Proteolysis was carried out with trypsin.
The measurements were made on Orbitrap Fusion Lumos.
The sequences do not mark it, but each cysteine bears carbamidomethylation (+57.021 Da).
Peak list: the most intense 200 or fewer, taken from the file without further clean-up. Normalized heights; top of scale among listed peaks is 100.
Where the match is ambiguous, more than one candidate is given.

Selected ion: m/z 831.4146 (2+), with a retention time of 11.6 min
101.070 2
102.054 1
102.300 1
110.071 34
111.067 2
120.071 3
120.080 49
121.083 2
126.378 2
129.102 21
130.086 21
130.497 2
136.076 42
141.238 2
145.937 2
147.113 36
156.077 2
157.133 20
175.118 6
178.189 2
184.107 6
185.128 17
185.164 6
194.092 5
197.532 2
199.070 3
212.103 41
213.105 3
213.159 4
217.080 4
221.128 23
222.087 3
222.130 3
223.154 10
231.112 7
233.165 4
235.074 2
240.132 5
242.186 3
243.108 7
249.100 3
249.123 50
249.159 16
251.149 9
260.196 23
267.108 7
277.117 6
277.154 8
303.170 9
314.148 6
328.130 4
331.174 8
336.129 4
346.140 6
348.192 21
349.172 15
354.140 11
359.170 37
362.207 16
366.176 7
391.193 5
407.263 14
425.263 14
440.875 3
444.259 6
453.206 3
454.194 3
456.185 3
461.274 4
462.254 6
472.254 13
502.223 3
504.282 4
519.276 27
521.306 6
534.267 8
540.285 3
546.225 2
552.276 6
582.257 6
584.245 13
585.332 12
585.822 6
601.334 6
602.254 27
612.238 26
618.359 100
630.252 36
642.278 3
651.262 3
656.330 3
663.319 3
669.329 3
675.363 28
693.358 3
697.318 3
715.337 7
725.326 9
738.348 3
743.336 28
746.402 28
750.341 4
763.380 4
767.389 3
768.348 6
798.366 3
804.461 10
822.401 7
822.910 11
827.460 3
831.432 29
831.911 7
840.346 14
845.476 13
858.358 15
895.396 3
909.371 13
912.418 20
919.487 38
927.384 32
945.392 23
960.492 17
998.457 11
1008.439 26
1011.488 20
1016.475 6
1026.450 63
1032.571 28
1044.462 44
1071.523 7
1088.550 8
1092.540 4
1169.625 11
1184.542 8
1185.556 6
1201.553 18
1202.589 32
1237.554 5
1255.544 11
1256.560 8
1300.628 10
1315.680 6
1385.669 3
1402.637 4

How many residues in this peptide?
Residue count: 14.

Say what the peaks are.
147.113	y1
260.196	y2
407.263	y3
521.306	y4
618.359	y5
804.461	y7
919.487	y8
1032.571	y9
1169.625	y10
693.358	y12^2
277.117	b2
630.252	b5
743.336	b6
858.358	b7
945.392	b8
1044.462	b9
1255.544	b11
1402.637	b12
129.102	y1-H2O
130.086	y1-NH3
242.186	y2-H2O
504.282	y4-NH3
601.334	y5-NH3
346.140	b3-H2O
612.238	b5-H2O
725.326	b6-H2O
840.346	b7-H2O
927.384	b8-H2O
1026.450	b9-H2O
1237.554	b11-H2O
102.054	a1
249.123	a2
602.254	a5
715.337	a6
822.401	precursor-H2O^2
184.107	internal PN-CO
199.070	internal SE-H2O
212.103	internal PN
217.080	internal SE
223.154	internal HI-CO
249.100	internal EH-H2O
251.149	internal HI
267.108	internal EH
336.129	internal SEH-H2O
354.140	internal SEH
359.170	internal PNF
366.176	internal HID
453.206	internal HIDS
472.254	internal PNFL
110.071	immonium H
120.080	immonium F
121.083	immonium F 13C
213.105	internal PN 13C
822.910	precursor-H2O^2 13C

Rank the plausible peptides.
{"EFSEHIDSVPNFLK": 0.99}

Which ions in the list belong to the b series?
b2, b5, b6, b7, b8, b9, b11 and b12.